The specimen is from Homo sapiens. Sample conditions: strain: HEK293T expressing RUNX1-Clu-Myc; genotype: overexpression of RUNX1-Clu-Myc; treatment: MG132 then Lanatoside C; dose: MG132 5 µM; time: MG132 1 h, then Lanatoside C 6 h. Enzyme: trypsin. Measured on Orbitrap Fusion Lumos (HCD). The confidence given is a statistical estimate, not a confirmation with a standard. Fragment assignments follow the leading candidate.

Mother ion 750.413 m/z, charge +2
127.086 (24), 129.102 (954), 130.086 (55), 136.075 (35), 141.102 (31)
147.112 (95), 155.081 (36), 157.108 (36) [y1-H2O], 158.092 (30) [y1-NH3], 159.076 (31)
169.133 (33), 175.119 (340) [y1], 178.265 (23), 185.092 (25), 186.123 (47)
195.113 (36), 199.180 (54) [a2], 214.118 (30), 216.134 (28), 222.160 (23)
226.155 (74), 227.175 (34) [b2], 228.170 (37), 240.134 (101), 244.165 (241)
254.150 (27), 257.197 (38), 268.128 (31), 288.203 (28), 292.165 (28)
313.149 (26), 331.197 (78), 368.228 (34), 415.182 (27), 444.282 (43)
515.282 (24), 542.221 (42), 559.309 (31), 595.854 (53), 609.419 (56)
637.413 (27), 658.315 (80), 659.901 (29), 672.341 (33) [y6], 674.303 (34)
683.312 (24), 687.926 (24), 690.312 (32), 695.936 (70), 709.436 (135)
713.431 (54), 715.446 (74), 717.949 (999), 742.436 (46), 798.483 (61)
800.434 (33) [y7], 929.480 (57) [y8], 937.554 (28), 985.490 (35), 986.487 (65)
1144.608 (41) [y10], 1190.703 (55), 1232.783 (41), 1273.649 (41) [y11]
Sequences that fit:
1) ILESKEKNTQGPR, probability 0.90
Chemical formula: C63H110N20O22
Monoisotopic mass: 1498.8104 Da
Matched intensity: 14%
Bond coverage: 6 of 12
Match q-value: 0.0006
From protein: GTP-binding protein 4 (GTPBP4, Q9BZE4)
Location: 495-507
Taxon: Homo sapiens
Neutral mass: 1498.811 Da
Order not shown by the fragments: S4-K5, N8-P12
Further peaks fit a co-eluting peptide: KKEEPSQNDISPK, 2+, precursor 750.39. Ions: 147.112 (y1), 244.165 (y2), 257.197 (b2), 331.197 (y3), 444.282 (y4), 515.282 (b4), 559.309 (y5), 985.490 (y9)